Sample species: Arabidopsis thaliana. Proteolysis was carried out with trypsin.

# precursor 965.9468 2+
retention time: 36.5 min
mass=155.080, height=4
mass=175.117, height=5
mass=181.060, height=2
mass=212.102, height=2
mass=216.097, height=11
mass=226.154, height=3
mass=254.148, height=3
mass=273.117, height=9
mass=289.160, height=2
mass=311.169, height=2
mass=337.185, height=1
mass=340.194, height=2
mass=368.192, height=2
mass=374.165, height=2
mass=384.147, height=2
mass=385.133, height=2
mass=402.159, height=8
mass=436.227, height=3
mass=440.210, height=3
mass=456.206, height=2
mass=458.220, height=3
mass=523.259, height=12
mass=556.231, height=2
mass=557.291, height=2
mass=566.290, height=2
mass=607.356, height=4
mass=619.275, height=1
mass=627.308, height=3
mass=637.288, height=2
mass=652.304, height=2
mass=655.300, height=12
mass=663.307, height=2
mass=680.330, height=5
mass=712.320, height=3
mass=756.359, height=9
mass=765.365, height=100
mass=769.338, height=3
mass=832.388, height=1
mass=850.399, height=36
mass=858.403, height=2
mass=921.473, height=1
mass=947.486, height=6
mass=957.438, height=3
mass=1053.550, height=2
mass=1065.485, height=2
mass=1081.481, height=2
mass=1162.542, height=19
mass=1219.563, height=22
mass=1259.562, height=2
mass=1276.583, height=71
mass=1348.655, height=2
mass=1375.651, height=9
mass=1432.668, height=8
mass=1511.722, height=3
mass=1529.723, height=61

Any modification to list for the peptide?
Modifications to report: none.

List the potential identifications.
  SQGEPGVGGPTNPTESFNR [99%]

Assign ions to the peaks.
155.080 is int PG, 175.117 is y1, 212.102 is int NP, 216.097 is b2, 254.148 is int PGV, 273.117 is b3, 289.160 is y2, 311.169 is int PGVG, 368.192 is int PGVGG, 374.165 is a4, 384.147 is b4-H2O, 385.133 is b4-NH3, 402.159 is b4, 436.227 is y3, 523.259 is y4, 556.231 is b6, 627.308 is a7, 637.288 is b7-H2O, 652.304 is y5, 655.300 is b7, 712.320 is b8, 756.359 is y15-H2O^2, 765.365 is y15^2, 769.338 is b9, 832.388 is y7-H2O, 850.399 is y7, 858.403 is y17^2, 1065.485 is y9, 1081.481 is b12, 1162.542 is y10, 1219.563 is y11, 1259.562 is y12-NH3, 1276.583 is y12, 1375.651 is y13, 1432.668 is y14, 1511.722 is y15-H2O, 1529.723 is y15

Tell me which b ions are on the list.
b2, b3, b4, b6, b7, b8, b9 and b12.

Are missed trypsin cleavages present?
Missed sites: 0.

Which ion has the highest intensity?
That peak, m/z 765.365, is y15^2: the last 15 residues (PGVGGPTNPTESFNR), charge 2+.